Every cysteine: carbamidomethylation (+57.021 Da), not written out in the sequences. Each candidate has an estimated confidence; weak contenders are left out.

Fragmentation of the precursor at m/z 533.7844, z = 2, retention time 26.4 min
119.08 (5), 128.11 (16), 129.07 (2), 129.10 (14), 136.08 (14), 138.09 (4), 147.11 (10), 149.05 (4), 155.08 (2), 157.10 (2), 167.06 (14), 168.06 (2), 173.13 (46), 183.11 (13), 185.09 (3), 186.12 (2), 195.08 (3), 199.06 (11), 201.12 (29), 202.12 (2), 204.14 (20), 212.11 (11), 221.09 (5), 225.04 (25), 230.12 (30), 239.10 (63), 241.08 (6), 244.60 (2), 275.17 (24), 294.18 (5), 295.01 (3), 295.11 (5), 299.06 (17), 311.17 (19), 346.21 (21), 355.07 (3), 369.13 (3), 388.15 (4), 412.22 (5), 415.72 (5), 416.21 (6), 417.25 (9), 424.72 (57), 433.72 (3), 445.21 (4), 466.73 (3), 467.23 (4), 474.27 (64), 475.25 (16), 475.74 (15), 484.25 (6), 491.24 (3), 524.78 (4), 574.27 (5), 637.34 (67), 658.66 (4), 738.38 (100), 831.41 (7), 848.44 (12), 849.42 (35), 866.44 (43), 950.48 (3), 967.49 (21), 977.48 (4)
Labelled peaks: 129.07 int GA, 129.10 y1-H2O, 136.08 imm. Y, 147.11 y1, 173.13 a2, 183.11 b2-H2O, 186.12 y2-H2O, 201.12 b2, 204.14 y2, 212.11 int TQ-H2O, 230.12 int TQ, 275.17 y3, 311.17 b3-H2O, 346.21 y4, 412.22 b4-H2O, 417.25 y5, 424.72 y9-H2O++, 433.72 y9++, 474.27 y6, 475.25 y10-H2O++, 484.25 y10++, 524.78 p-H2O++, 637.34 y7, 738.38 y8, 848.44 y9-H2O, 849.42 y9-NH3, 866.44 y9, 967.49 y10
Call: VTQTYGAAAGK (99%)
Elemental formula: C46H75N13O16; Calculated mass: 1065.5455 Da; Precursor error: +8.2 ppm; Explained intensity: 72%; Cleavages seen: 10 of 10; From protein: WD repeat domain phosphoinositide-interacting protein 2 (WIPI2, Q9Y4P8); Position in protein: 396-406; Organism: Homo sapiens; Precursor neutral mass: 1065.554 Da

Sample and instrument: organism=Homo sapiens. Fragmentation by HCD.